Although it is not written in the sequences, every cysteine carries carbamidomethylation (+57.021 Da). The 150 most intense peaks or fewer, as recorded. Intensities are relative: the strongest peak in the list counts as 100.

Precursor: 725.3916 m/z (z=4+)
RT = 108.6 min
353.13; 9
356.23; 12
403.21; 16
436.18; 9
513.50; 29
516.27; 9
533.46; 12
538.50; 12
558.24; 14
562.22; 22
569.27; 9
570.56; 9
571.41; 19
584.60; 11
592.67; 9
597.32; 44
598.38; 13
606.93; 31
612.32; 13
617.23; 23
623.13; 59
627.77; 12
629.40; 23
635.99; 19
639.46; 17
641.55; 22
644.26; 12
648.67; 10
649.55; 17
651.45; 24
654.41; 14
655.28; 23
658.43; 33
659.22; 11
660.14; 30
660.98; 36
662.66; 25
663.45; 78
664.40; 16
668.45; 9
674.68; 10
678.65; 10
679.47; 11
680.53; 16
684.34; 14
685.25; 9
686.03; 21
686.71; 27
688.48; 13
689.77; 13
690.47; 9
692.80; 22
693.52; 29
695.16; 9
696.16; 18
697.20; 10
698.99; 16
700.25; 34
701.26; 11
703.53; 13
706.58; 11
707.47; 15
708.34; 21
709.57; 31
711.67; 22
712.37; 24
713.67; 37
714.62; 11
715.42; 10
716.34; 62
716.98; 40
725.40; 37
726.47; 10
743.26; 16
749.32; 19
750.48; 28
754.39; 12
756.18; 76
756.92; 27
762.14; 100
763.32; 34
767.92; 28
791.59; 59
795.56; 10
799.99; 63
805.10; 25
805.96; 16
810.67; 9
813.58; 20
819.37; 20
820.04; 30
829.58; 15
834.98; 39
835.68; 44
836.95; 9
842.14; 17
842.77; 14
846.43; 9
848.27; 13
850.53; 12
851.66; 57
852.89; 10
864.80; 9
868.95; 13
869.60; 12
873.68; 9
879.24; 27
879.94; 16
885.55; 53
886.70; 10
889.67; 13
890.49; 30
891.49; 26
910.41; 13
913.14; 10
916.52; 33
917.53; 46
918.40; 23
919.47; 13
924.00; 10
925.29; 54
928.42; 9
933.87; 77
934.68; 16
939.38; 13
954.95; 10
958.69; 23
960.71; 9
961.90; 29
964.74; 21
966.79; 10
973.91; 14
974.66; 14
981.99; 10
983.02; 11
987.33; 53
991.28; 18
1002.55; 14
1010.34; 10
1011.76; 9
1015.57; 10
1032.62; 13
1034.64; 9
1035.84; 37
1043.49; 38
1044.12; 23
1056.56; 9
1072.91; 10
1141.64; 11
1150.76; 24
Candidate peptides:
#1 IIEQIGTYNPTSANAPEIKVDEALALK, probability 99%
Molecular formula: C129H212N32O43 | Cleavages seen: 11 of 26 | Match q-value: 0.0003 | Source protein: Small ribosomal subunit protein bS16 (rpsP, A6QGD8) | Neutral mass: 2897.537 Da | Stretches of unproven order: I1-E3, Q4-I5, T7-Y8, A15-D21, E22-K27
Labelled peaks: 356.23 b3, 597.32 b5, 598.38 b5 13C, 623.13 y18³⁺, 644.26 y6, 654.41 b6, 698.99 y13²⁺, 756.18 y14²⁺, 791.59 y15²⁺, 834.98 y16²⁺, 885.55 y17²⁺, 933.87 y18²⁺, 991.28 y19²⁺, 1032.62 b9

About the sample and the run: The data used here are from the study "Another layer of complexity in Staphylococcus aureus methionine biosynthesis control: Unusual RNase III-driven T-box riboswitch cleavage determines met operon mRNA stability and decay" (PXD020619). The specimen is from Staphylococcus aureus subsp. aureus str. Newman. Proteolytic enzyme: trypsin. Fragmentation type: CID. Fragments were measured at unit resolution, so match them within 0.5 m/z.